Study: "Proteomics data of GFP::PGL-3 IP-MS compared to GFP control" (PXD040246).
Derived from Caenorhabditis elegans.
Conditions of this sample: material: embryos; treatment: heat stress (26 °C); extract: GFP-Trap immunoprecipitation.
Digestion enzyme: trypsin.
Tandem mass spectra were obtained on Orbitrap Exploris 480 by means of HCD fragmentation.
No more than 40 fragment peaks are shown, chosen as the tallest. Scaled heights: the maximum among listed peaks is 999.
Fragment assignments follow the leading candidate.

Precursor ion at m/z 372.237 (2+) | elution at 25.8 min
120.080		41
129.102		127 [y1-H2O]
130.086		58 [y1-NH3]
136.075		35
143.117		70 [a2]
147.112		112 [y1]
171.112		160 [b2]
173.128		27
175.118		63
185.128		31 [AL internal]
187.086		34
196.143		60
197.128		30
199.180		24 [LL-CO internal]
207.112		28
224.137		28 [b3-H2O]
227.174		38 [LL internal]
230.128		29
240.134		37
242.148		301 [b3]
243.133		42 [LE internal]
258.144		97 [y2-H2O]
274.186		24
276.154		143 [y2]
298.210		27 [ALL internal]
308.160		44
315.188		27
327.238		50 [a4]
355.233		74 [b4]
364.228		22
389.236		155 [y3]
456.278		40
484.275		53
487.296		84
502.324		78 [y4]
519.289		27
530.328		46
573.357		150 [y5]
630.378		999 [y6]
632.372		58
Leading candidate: IGALLEK
Reliability: 99%
Calculated monoisotopic mass: 742.4589 Da | Explained intensity: 77% | Cleavages seen: 6 of 6 | Stretches of unproven order: none